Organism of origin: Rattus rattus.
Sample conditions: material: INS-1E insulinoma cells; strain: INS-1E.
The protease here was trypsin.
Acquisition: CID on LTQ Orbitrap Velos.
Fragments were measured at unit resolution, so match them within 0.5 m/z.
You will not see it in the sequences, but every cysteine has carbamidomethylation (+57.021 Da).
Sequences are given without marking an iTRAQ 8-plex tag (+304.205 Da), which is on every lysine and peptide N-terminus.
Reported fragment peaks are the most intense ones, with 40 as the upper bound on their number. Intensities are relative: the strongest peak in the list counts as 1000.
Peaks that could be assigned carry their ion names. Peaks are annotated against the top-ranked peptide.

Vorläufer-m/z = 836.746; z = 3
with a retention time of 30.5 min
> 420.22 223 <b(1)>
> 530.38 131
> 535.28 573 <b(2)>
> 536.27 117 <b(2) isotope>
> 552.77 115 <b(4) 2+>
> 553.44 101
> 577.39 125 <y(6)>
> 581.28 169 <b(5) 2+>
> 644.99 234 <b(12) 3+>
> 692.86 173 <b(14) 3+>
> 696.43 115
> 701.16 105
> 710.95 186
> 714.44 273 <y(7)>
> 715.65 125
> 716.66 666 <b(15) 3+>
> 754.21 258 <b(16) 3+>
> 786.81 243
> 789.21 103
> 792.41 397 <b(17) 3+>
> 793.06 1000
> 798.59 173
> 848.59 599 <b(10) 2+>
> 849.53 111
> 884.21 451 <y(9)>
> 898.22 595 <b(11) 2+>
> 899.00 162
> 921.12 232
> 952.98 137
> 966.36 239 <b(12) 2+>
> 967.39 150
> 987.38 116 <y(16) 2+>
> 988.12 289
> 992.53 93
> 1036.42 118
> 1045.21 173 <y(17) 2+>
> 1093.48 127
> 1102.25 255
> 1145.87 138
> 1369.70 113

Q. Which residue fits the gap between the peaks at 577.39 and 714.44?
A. Between the peaks lies a gap of 137.05, matching histidine (H), for which the residue mass is 137.06.

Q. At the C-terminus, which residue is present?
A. Aspartate (D).

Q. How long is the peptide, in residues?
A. Residue count: 18.

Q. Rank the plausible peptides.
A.
#1 DDKHGGYENAVHSGALDD: 0.99